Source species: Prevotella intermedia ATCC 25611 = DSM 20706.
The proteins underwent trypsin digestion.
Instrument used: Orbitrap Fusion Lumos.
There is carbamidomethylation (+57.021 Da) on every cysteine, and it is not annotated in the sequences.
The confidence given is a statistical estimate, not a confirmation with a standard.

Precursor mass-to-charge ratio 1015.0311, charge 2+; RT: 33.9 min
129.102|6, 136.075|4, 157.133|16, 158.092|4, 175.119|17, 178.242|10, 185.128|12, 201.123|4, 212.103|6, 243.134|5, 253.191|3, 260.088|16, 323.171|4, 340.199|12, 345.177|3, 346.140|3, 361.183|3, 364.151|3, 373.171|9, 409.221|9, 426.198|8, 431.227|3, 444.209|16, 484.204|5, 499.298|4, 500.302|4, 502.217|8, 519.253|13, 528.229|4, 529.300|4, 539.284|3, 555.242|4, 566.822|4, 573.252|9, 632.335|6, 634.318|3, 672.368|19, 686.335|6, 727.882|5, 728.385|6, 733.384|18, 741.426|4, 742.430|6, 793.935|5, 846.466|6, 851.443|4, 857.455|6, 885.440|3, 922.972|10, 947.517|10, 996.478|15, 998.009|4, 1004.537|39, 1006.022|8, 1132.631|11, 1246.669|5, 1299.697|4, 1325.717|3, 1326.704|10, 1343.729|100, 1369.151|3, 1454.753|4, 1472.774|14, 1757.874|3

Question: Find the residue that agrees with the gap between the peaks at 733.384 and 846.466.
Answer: The gap is 113.082, which matches leucine or isoleucine (L/I), residue mass 113.084.

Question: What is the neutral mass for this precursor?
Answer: 2028.048 Da = 2 × (m/z − 1.00728).

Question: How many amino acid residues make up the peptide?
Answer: Number of residues: 20.

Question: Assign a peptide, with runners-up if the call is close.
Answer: AISGDLEPNKGTITLGTGER (0.99)

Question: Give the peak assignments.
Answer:
y_13: 1343.729
y_10: 1004.537
y_13^2: 672.368
y_7: 733.384
y_1: 175.119
b_5: 444.209
a_2: 157.133
internal SGD: 260.088
y_14: 1472.774
y_5: 519.253
b_2: 185.128
internal PNK: 340.199
y_11: 1132.631
y_9: 947.517
y_13-NH3: 1326.704
y_18^2: 922.972
internal ISGD: 373.171
p-H2O^2: 1006.022
b_5-H2O: 426.198
y_8: 846.466
y_14-H2O^2 isotope: 728.385
y_6: 632.335
internal PN: 212.103
b_7: 686.335
y_12: 1246.669
internal LE: 243.134
y_14-H2O^2: 727.882
y_1-NH3: 158.092
internal IS: 201.123
y_14-H2O: 1454.753
y_11^2: 566.822
y_3: 361.183
y_13-H2O: 1325.717
b_6-H2O: 539.284

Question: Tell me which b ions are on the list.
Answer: b2, b5 and b7.

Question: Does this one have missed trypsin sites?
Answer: Cleavage did not occur after K10; the total is 1.

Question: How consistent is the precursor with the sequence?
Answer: The m/z calculates to 1015.0317, so the error is -0.5 ppm.

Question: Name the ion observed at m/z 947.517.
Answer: The ion at m/z 947.517 is y_9, corresponding to the last 9 residues (TITLGTGER), charge 1+.